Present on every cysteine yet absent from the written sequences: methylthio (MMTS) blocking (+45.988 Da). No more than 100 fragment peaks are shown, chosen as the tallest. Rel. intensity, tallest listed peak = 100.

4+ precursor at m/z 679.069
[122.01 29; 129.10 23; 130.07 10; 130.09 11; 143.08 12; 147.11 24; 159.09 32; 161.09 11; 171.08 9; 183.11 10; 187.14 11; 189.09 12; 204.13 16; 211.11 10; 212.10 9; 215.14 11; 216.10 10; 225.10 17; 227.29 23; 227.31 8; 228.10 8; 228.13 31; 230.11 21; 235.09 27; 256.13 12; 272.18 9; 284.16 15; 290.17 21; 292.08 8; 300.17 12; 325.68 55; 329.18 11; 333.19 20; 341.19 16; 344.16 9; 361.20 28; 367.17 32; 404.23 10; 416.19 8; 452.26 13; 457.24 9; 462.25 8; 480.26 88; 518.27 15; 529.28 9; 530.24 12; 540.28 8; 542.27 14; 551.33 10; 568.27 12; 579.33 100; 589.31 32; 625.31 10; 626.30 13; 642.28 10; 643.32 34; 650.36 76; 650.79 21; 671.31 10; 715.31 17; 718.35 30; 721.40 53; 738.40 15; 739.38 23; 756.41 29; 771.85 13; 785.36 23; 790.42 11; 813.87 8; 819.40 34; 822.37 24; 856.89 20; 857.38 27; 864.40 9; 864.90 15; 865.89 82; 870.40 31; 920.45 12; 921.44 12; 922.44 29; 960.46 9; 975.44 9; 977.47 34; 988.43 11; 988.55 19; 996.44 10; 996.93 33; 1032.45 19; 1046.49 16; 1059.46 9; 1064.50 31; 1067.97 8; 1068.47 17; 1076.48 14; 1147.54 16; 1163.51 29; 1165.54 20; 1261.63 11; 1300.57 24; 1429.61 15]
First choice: HSAALVAACISTIEHSTW(kyn)NESNHGK 90%
Modified residues: oxidation to kynurenine on W18; Molecular formula: C113H177N35O39S2; Monoisotopic mass: 2712.2384 Da; Bonds covered: 21 of 24; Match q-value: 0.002; Residues the ladder does not order: H1-S2, S21-N22
Interpreted peaks: 579.33: b6, 480.26: b5, 865.89: y15^2+, 650.36: b7, 325.68: b7^2+, 721.40: b8, 819.40: b16^2+, 996.93: y17^2+, 159.09: W immonium, 367.17: b4, 870.40: b9, 922.44: y16^2+, 1163.51: y10, 361.20: b8^2+, 857.38: y15-NH3^2+, 822.37: y14^2+, 1300.57: y11, 147.11: y1, 785.36: y7, 129.10: y1-H2O, 650.79: y11^2+, 230.11: internal-SAA, 290.17: b6^2+, 856.89: y15-H2O^2+, 1165.54: y21-NH3^2+, 1032.45: y18^2+, 225.10: b2, 1068.47: y19^2+ M+1, 715.31: y12^2+, 204.13: y2, 341.19: y3, 1429.61: y12, 542.27: y5, 1076.48: y9, 771.85: y13^2+, 452.26: a5, 143.08: internal-AA, 189.09: internal-ST, 161.09: internal-ST-CO, 187.14: internal-TI-CO, 215.14: internal-TI, 988.43: y17-NH3^2+, 130.09: y1-NH3, 642.28: y11-NH3^2+, 551.33: a6, 671.31: y6, 171.08: internal-ST-H2O, 212.10: internal-SAA-H2O, 975.44: y8, 462.25: b5-H2O, 813.87: y14-NH3^2+, 1067.97: y19^2+, 292.08: internal-AAC

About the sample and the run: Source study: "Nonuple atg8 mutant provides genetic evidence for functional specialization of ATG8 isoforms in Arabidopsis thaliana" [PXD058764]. Species: Arabidopsis thaliana. Experimental condition: strain: Col-0; material: seedlings, 7-day-old; extract: streptavidin pull-down of biotinylated proteins, on-bead trypsin digest. Digestion protease: trypsin. Instrument used: Orbitrap Exploris 480. Fragmentation used: HCD.